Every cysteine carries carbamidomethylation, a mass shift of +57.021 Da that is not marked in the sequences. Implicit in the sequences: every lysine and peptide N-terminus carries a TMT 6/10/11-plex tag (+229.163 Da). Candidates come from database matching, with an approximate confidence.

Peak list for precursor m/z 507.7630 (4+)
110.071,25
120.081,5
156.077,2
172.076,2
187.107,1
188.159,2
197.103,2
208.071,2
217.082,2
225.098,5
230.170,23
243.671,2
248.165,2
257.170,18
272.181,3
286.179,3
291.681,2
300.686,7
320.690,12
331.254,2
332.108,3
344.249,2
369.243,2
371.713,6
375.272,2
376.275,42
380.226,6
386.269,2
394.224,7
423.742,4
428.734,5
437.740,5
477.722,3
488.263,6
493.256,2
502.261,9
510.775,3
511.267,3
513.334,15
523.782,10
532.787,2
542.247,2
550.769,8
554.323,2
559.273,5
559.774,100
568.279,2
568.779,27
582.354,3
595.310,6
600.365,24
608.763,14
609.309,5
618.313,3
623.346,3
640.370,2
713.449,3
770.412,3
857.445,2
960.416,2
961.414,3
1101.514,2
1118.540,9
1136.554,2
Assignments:
376.28 → y1
513.33 → y2
257.17 → y2++
600.37 → y3
300.69 → y3++
713.45 → y4
386.27 → b1
286.18 → b3++
608.76 → b8++
582.35 → y3-H2O
291.68 → y3-H2O++
554.32 → b3-NH3
640.37 → b4-H3PO4
320.69 → b4-H3PO4++
394.22 → b5-H3PO4++
437.74 → b6-H3PO4++
477.72 → b6-H2O++
502.26 → b7-H3PO4++
542.25 → b7-H2O++
1118.54 → b8-H3PO4
559.77 → b8-H3PO4++
609.31 → b9-H3PO4++
197.10 → int. SH-CO
217.08 → int. SE
225.10 → int. SH
332.11 → int. SED
110.07 → H immonium
120.08 → F immonium
230.17 → intact tag
Peptide call: RQGS[+79.9663]FSEDVISHK - confident, 98%
Elemental formula: C79[13C]8H141N22[15N]2O29P; Theoretical neutral mass: 2027.0243 Da; Species: Homo sapiens

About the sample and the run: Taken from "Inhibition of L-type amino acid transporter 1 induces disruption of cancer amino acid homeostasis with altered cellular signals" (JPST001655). The sample was obtained from Homo sapiens. Digested with trypsin. Spectra from Q Exactive.